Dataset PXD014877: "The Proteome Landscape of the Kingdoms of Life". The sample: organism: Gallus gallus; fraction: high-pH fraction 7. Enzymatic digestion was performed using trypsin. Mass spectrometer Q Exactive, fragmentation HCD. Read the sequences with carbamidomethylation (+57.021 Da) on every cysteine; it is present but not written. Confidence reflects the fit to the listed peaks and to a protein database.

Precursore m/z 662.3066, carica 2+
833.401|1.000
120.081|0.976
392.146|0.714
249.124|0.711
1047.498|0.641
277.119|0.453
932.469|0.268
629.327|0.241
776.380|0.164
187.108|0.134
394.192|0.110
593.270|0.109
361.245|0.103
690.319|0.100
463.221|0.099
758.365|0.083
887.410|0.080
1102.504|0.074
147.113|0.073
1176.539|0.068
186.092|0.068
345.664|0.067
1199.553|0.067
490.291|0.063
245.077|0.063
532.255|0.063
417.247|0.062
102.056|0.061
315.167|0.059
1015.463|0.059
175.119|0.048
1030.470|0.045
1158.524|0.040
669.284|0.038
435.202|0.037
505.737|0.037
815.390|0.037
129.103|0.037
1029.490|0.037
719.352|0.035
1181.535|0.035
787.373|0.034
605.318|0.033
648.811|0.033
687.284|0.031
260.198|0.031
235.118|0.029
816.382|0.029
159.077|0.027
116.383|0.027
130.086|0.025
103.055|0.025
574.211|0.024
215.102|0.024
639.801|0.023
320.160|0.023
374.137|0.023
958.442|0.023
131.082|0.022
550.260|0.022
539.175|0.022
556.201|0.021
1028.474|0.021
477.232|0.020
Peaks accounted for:
| m/z | ion |
|---|---|
| 147.113 | y1 +K |
| 260.198 | y2 +L |
| 361.245 | y3 +T |
| 490.291 | y4 +E |
| 605.318 | y5 +D |
| 719.352 | y6 +N |
| 776.380 | y7 +G |
| 833.401 | y8 +G |
| 932.469 | y9 +V |
| 1047.498 | y10 +D |
| 1176.539 | y11 +E |
| 277.119 | b2 +FE |
| 392.146 | b3 +D |
| 129.103 | y1-H2O |
| 130.086 | y1-NH3 |
| 758.365 | y7-H2O |
| 815.390 | y8-H2O |
| 816.382 | y8-NH3 |
| 1029.490 | y10-H2O |
| 1030.470 | y10-NH3 |
| 1158.524 | y11-H2O |
| 374.137 | b3-H2O |
| 249.124 | a2 |
| 187.108 | int DV-CO |
| 215.102 | int DV |
| 245.077 | int ED |
| 102.056 | imm(E) |
| 120.081 | imm(F) |
Candidates: {"FEDVGGNDETLK": 0.99}
Molecular formula: C56H86N14O23
Monoisotopic mass: 1322.5990 Da
Mass error: -0.3 ppm
Matched intensity: 76%
Cleavages seen: 11 of 11
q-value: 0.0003
From protein: Nuclear valosin-containing protein-like (NVL, A0A8V0YYD7)
Observed mass: 1322.599 Da
Another precursor seems to contribute: SAPHAEPPPSGAEEPDLER/3 at m/z 662.64, with b2 159.077, y1 175.119, y3 417.247, b6 593.270, y5 629.327, b7 690.319, b8 787.373, y7 887.410, b11 1028.474, y10 1102.504, y11 1199.553